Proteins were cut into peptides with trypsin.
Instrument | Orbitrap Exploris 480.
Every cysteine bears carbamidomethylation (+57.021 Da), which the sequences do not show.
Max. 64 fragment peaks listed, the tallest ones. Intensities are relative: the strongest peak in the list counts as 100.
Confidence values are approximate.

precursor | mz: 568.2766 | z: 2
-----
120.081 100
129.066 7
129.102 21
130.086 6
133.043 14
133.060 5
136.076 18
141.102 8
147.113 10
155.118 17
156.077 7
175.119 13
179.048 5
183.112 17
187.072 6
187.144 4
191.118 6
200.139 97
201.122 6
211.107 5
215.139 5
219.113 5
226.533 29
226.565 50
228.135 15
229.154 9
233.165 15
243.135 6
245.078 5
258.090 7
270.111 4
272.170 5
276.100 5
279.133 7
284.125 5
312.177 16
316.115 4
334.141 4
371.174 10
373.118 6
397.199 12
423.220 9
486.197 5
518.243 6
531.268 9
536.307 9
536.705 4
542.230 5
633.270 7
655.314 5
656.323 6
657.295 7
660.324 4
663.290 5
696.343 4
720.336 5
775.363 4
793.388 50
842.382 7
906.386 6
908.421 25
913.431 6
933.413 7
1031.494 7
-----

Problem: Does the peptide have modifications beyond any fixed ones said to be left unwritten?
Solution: None to report.

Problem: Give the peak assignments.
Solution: [(120.081, "immonium F"), (200.139, "a2"), (793.388, "y6"), (908.421, "y7"), (129.102, "y1-18"), (228.135, "b2"), (133.043, "immonium C(cam)"), (397.199, "y6^2"), (371.174, "int PCL"), (147.113, "y1"), (536.307, "y4"), (423.220, "y3"), (842.382, "b7-18"), (258.090, "int PC"), (130.086, "y1-17"), (373.118, "int DPC"), (518.243, "int PCLF"), (211.107, "b2-17"), (696.343, "y5")]

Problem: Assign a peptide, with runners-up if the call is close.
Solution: NIDPCLFEK
Assignment confidence: 99%